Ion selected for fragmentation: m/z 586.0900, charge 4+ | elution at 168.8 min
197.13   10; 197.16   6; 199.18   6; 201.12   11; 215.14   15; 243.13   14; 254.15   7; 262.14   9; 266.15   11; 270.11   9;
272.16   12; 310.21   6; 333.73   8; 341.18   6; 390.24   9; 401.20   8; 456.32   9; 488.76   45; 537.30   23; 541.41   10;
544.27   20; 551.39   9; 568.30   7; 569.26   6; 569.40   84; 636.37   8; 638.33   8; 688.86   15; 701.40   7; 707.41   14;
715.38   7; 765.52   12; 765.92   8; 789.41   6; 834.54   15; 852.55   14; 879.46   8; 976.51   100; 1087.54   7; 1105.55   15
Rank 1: KIITLPVSLTGLEPGDAVFKDK (99%)
Modified residues: none
Elemental formula: C108H181N25O32
Error: +0.2 ppm
Share of listed intensity explained: 88%
Cleavages seen: 15 of 21
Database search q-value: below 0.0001
Protein match: Putative arsenical pump-driving ATPase (CT1945, Q46366)
Residues: 361-382
Taxon: Chlorobaculum tepidum
Peaks accounted for: {"197.13": "int PV", "201.12": "int SL", "215.14": "int IT", "243.13": "int LE", "254.15": "int LTG-H2O", "262.14": "y2", "270.11": "int PGD", "272.16": "int LTG", "310.21": "int LPV", "333.73": "b6++", "390.24": "y3", "401.20": "int TGLE", "456.32": "b4", "488.76": "y9++", "537.30": "y4", "541.41": "a5", "544.27": "y10-H2O++", "551.39": "b5-H2O", "569.40": "b5", "636.37": "y5", "638.33": "y12++", "688.86": "y13++", "707.41": "y6", "765.52": "b7", "834.54": "b8-H2O", "852.55": "b8", "879.46": "y8", "976.51": "y9", "1087.54": "y10-H2O", "1105.55": "y10"}

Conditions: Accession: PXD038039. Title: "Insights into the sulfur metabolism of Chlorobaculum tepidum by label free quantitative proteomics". The biological material was derived from Chlorobaculum tepidum TLS. Sample details: material: whole cell lysate; time: 20 hours post incubation. Enzyme: trypsin. Peptides were fragmented with HCD.